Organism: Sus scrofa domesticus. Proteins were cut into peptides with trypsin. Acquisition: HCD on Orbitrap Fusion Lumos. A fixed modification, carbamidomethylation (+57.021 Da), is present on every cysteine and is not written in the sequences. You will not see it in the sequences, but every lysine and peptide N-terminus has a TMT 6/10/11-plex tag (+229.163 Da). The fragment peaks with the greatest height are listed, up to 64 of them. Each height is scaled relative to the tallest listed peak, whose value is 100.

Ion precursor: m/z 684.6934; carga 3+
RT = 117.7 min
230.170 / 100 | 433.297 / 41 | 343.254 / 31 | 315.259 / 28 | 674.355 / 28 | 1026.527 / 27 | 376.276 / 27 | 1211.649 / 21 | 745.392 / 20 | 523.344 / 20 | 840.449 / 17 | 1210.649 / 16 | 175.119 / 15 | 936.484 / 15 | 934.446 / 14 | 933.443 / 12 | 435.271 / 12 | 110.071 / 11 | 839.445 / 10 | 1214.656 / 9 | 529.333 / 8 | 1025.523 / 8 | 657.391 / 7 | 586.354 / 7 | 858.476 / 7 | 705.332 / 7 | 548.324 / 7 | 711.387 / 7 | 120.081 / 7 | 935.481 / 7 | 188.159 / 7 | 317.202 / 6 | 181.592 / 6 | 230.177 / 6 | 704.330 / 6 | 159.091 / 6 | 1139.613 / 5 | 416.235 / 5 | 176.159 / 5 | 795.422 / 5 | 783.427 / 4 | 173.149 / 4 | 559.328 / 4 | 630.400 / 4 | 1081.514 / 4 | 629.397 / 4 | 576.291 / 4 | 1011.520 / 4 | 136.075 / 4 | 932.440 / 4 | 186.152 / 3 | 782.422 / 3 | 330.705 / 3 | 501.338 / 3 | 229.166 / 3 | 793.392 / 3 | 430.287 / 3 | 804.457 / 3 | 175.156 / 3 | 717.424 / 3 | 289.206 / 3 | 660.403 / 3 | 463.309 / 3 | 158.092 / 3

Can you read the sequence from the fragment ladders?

The precursor appears at m/z 684.6934 with charge 3+; its neutral mass is 2051.058 Da.

We read the y series from the C-terminus, starting from water plus a proton (19.018):
y1 376.276: +357.258 = K(+229.16)
y2 523.344: +147.068 = F
y3 660.403: +137.059 = H
y4 717.424: +57.021 = G
y5 804.457: +87.033 = S
Mass difference, last y ion to MH+: 1247.61 = a gap (residues unknown)

Stepping through the b ions from the N-terminus, beginning from a proton (1.007):
b1 317.202: +316.195 = S with the terminal +229.16
b2 430.287: +113.085 = L/I
b3 559.328: +129.041 = E
b4 674.355: +115.027 = D
b5 745.392: +71.037 = A
b6 858.476: +113.084 = L/I

The complement of y 804.457 lies 390.14 from b 858.476: a gap (residues unknown)

These steps get as far as SLEDAL{390.14}SGHFK, leaving the gaps open. Mass does not tell L from I, so L stands for either.

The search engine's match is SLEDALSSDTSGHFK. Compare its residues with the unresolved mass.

390.14: SSDT, 390.139 by calculation
Its calculated mass is 2051.058 Da, and the precursor gives 2051.058.

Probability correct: 0.99
Annotation: 230.170 = tag ion; 674.355 = b4; 376.276 = y1; 745.392 = b5; 523.344 = y2; 110.071 = imm H; 858.476 = b6; 120.081 = imm F; 317.202 = b1; 559.328 = b3; 330.705 = y3++; 430.287 = b2; 804.457 = y5; 717.424 = y4; 289.206 = a1; 660.403 = y3
Likely co-fragmented peptide: IWGAYDGK/2 at m/z 684.39, with 433.297 = y2; 529.333 = b2; 548.324 = y3; 586.354 = b3; 657.391 = b4; 711.387 = y4; 782.422 = y5; 839.445 = y6; 935.481 = b6; 1025.523 = y7